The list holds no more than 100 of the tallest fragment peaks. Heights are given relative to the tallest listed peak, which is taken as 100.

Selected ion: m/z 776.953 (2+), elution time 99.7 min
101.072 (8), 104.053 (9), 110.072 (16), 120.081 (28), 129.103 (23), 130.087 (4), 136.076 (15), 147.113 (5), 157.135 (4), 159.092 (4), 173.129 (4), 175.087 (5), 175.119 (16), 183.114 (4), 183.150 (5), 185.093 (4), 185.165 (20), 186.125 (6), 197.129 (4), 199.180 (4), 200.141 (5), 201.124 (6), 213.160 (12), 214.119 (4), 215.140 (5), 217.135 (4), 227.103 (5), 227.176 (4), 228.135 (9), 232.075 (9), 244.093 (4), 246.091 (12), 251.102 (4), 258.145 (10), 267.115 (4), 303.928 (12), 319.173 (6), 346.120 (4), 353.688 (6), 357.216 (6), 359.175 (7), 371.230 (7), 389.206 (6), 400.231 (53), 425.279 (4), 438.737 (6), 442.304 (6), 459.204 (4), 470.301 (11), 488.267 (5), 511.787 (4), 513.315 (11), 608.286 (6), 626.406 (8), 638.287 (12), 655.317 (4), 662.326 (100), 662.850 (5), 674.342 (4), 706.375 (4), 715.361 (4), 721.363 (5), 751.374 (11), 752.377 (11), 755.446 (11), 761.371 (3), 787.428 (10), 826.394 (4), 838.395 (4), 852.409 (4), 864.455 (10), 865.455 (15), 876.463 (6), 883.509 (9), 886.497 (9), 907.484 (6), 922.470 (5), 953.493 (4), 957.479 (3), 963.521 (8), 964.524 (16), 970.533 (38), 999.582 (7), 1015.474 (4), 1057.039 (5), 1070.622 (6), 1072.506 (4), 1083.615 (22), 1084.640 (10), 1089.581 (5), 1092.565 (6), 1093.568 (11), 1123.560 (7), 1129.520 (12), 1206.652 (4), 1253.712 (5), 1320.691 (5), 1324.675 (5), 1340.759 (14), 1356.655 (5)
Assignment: VLSGLLSQELLPGAR (90%)
Mods: none | Formula: C69H121N19O21 | Monoisotopic mass: 1551.8984 Da | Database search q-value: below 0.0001 | Taxon: Mus musculus | Stretches of unproven order: V1-L2, P12-A14
Peak identities: imm. Q (101.07), y1 (175.12), a2 (185.17), b2 (213.16), int(LSG) (258.15), b4 (357.22), int(LSGL) (371.23), y4 (400.23), a5 (442.30), b5 (470.30), y5 (513.32), y6 (626.41), y7 (755.45), y8 (883.51), y9-NH3 (953.49), y9 (970.53), y10 (1083.62), y12 (1253.71), y13 (1340.76)
Looks chimeric with: AC[Carbamidomethyl]NLEVILGFDGSR (2+), giving b2 (232.08), y3 (319.17), b3 (346.12), b4 (459.20), y6 (638.29), y7 (751.37), y8 (864.46), y10 (1092.57)

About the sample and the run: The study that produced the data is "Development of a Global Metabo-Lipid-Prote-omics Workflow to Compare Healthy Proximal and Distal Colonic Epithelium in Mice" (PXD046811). The biological source of the sample is Mus musculus. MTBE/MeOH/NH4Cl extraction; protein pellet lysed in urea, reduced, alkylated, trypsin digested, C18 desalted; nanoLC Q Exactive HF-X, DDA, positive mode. Sample details: genotype: wild type; health: healthy. Proteolysis was carried out with trypsin. The measurements used Q Exactive HF-X as the mass spectrometer and HCD for fragmentation.